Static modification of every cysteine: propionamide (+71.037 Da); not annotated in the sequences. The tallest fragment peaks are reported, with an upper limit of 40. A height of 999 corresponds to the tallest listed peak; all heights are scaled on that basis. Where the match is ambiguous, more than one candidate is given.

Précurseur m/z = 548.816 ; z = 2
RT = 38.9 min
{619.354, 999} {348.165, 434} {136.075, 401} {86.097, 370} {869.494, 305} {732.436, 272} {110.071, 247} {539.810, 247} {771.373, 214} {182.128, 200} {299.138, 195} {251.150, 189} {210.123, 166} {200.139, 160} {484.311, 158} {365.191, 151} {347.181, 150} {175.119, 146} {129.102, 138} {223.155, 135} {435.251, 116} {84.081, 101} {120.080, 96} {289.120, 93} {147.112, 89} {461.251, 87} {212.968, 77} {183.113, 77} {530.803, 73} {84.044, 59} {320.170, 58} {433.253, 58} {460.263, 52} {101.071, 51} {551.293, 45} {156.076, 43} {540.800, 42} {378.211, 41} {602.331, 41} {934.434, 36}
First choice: QVHLPALYR
ID confidence: 99%
Runners-up: none
PTMs: none
Molecular formula: C51H81N15O12
Monoisotopic mass: 1095.6189 Da
Intensity explained: 74%
Cleavages seen: 4 of 8
Ions assigned:
84.044	immonium Q-NH3
86.097	immonium L/I
101.071	a1
110.071	immonium H
136.075	immonium Y
175.119	y1
200.139	a2
210.123	b2-H2O
223.155	int(HL-CO)
251.150	int(HL)
320.170	y2-H2O
347.181	b3-H2O
348.165	b3-NH3
365.191	b3
433.253	y3-H2O
435.251	y7++
460.263	b4-H2O
461.251	b4-NH3
539.810	p-H2O++
602.331	y5-NH3
619.354	y5
732.436	y6
869.494	y7

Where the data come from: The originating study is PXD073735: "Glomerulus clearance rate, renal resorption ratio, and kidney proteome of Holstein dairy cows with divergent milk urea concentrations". This one is from Bos taurus. Peptides were produced with trypsin as the protease. The measurements were made on Q Exactive HF.